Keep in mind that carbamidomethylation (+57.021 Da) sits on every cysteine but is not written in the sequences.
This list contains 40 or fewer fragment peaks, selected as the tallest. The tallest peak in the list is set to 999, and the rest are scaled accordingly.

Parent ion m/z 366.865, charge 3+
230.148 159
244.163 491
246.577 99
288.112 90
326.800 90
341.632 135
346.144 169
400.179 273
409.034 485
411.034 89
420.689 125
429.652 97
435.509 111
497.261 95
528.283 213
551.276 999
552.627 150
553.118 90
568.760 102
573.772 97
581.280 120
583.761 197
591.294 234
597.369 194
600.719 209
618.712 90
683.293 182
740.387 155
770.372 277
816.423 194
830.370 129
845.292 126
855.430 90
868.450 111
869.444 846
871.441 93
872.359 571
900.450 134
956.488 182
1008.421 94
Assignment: TKVESFYPK [0.90]
Mods: none; Molecular formula: C52H79N11O15; Intensity explained: 22%; Measured neutral mass: 1097.573 Da
Identified fragments: 869.444 (y7) | 244.163 (y2) | 770.372 (y6) | 230.148 (b2) | 855.430 (b7)

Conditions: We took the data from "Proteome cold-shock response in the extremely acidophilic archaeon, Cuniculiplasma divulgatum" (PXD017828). Species of origin: Cuniculiplasma divulgatum. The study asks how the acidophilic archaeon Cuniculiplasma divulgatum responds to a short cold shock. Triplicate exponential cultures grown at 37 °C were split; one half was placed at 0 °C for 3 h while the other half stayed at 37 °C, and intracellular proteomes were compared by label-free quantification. Conditions of this sample: strain: S5 (JCM 30642T); material: cells; medium: modified DSMZ medium 88. enzyme=trypsin.